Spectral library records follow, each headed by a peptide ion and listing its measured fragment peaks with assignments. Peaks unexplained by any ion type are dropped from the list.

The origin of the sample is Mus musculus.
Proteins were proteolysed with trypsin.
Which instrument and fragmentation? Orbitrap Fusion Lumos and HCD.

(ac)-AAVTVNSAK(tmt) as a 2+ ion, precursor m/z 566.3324
143.1178 6 int. AV-28
171.1127 3 int. AV
173.1284 16 int. VT-28
183.1127 9 int. VT-18
185.0919 33 b2
201.1234 14 int. VT
202.0822 2 int. NS
230.1701 19 intact tag
254.1499 30 int. AVT-18
256.1656 17 a3
272.1605 11 int. AVT
284.1606 24 b3
315.1664 2 int. TVN
367.1977 55 b4-18
376.2758 44 y1
385.2083 16 b4
447.3130 39 y2
466.2661 6 b5-18
516.3345 4 y3-18
534.3450 46 y3
630.3774 9 y4-18
631.3608 24 y4-17
648.3876 100 y4
729.4448 2 y5-18
730.4293 10 y5-17
747.4559 35 y5
830.4914 3 y6-18
831.4764 12 y6-17
848.5031 47 y6
How sure: 0.99

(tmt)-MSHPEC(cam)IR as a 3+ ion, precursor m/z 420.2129
133.0430 5 imm. C(cam)
158.0923 8 y1-17
175.1189 37 y1
199.1077 18 int. PE-28
227.1026 16 int. PE
230.1701 54 intact tag
246.1270 21 int. C(cam)I-28
271.1764 17 y2-17
272.0701 7 int. EC(cam)-18
274.1222 6 int. C(cam)I
288.2031 12 y2
290.0806 10 int. EC(cam)
333.2159 28 a1
337.6683 9 y5^2
361.2109 77 b1
387.1335 23 int. PEC(cam)
406.2022 5 b5^2
430.2321 20 b2-18
431.2073 10 y3-17
448.2409 100 b2
557.3068 37 a3
559.2659 16 y4-18
560.2467 3 y4-17
567.2917 4 b3-18
577.2765 96 y4
585.3019 22 b3
657.3031 7 y5-17
674.3291 74 y5
How sure: 0.99

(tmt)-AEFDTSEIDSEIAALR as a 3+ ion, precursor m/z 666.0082
120.0809 5 imm. F
158.0925 3 y1-17
171.0766 4 int. TS-18
175.1191 19 y1
185.1285 3 int. IA
189.0871 5 int. TS
199.0715 10 int. DT-18
217.0821 10 int. DT
229.1184 3 int. ID
230.1704 5 intact tag
256.1659 3 int. IAA
263.1031 3 int. FD
271.1768 7 y2-17
288.2035 6 y2
301.2077 7 b1
314.0987 6 int. DSE-18
330.1665 3 int. SEI
332.1094 5 int. DSE
342.2141 5 y3-17
359.2408 13 y3
402.2557 4 a2
413.2513 4 y4-17
430.2508 30 b2
430.2777 31 y4
445.1936 4 int. SEID
543.3622 42 y5
549.3242 5 a3
559.3085 4 b3-18
577.3192 28 b3
654.3945 3 y6-18
672.4048 18 y6
692.3461 87 b4
741.4262 4 y7-18
759.4366 66 y7
765.3988 7 a5
775.3832 19 b5-18
793.3936 36 b5
852.4310 10 a6
856.4530 12 y8-18
857.4415 3 y8-17
862.4150 48 b6-18
874.4634 100 y8
880.4253 35 b6
969.5371 5 y9-18
981.4732 23 a7
987.5474 32 y9
991.4572 18 b7-18
1009.4678 78 b7
1098.5791 5 y10-18
1116.5898 9 y10
1122.5521 4 b8
1203.6212 4 y11
1237.5793 5 b9
How sure: 0.99